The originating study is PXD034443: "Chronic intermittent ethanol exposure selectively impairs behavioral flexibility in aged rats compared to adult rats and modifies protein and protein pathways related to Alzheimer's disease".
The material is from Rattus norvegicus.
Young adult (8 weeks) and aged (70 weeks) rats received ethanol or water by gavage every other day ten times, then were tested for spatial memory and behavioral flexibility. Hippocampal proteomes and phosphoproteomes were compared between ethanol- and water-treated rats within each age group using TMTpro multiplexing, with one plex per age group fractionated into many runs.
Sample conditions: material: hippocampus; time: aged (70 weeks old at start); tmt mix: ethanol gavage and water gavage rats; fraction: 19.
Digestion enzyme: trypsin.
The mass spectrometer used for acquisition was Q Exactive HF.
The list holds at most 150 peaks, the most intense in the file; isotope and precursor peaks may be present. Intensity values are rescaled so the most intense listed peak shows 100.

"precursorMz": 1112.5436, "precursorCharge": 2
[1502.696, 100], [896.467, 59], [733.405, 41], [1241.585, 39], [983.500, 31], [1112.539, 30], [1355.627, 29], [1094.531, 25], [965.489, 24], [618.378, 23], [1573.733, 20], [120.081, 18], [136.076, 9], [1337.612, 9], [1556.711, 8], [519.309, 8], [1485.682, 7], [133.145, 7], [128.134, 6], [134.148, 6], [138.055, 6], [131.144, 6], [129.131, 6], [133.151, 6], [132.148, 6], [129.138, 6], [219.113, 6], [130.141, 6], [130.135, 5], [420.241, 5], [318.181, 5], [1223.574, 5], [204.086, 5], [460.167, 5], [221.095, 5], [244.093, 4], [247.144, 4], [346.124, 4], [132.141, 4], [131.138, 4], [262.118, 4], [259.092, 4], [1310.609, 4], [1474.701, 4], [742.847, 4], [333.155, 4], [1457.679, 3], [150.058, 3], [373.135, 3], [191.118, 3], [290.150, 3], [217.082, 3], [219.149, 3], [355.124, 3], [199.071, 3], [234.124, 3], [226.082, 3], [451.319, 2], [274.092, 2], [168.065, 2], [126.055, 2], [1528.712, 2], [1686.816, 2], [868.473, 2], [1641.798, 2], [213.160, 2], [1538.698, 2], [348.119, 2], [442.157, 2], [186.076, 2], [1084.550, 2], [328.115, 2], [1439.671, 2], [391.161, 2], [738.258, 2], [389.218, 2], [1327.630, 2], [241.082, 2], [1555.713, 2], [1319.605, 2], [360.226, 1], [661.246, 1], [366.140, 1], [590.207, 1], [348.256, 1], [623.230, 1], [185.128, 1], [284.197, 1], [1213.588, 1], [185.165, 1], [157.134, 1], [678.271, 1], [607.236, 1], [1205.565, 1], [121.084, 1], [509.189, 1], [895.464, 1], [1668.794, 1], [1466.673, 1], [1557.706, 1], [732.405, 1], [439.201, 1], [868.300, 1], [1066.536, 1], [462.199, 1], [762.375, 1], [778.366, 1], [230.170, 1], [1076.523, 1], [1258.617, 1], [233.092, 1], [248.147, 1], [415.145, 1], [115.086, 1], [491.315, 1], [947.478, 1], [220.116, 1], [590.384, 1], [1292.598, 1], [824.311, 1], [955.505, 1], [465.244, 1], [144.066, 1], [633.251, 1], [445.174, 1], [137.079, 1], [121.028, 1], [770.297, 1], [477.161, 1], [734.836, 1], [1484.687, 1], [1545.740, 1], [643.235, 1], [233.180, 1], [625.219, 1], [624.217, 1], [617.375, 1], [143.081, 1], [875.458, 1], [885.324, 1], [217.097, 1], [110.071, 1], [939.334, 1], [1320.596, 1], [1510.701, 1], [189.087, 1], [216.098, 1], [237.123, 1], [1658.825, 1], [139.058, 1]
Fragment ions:
150.06	y1
221.10	y2
439.20	y4
420.24	b1
519.31	b2
618.38	b3
733.41	b4
896.47	b5
983.50	b6
1241.59	b8
1355.63	b9
1502.70	b10
1573.73	b11
1686.82	b12
1310.61	y12-H2O
965.49	b6-H2O
1094.53	b7-H2O
1223.57	b8-H2O
1337.61	b9-H2O
1484.69	b10-H2O
1485.68	b10-NH3
1555.71	b11-H2O
1556.71	b11-NH3
1668.79	b12-H2O
491.32	a2
590.38	a3
868.47	a5
955.51	a6
1213.59	a8
1327.63	a9
1474.70	a10
1545.74	a11
1658.83	a12
1112.54	prec++
115.09	AA-CO internal
143.08	AA internal
157.13	AI-CO internal
185.13	AI internal
185.17	IV-CO internal
189.09	SE-CO internal
191.12	FA-CO internal
199.07	SE-H2O internal
213.16	IV internal
216.10	EN-CO internal
217.08	SE internal
219.11	FA internal
219.15	VF-CO internal
226.08	EN-H2O internal
234.12	NF-CO internal
241.08	EE-H2O internal
244.09	EN internal
247.14	VF internal
259.09	EE internal
262.12	NF internal
284.20	AIV internal
290.15	FAA internal
318.18	VFA internal
328.12	SEE-H2O internal
333.16	NFA internal
346.12	SEE internal
355.12	EEN-H2O internal
360.23	IVF internal
373.14	EEN internal
389.22	VFAA internal
391.16	ENF internal
460.17	SEEN internal
462.20	ENFA internal
509.19	YSEE internal
120.08	imm F
136.08	imm Y
128.13	reporter ion
129.13	reporter ion
129.14	reporter ion
130.14	reporter ion
130.14	reporter ion
131.14	reporter ion
131.14	reporter ion
132.14	reporter ion
132.15	reporter ion
133.15	reporter ion
133.15	reporter ion
134.15	reporter ion
121.08	imm F iso1
137.08	imm Y iso1
220.12	FA internal iso1
248.15	VF internal iso1
1557.71	b11-NH3 iso1
Match: [TMTpro]-DVVDYSEENFAIVFAAM
Estimated probability: 99%
Modified residues: a TMTpro tag on the N-terminus
Chemical formula: C95[13C]7H151N19[15N]2O32S
Precursor mass error: -0.2 ppm
Backbone bonds with an ion: 14 of 16
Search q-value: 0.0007
Protein: V-type proton ATPase subunit B, brain isoform (Atp6v1b2, P62815)
Precursor neutral mass: 2223.073 Da
Termini: one end was not made by the enzyme
Residues whose order the peaks leave open: F14-A15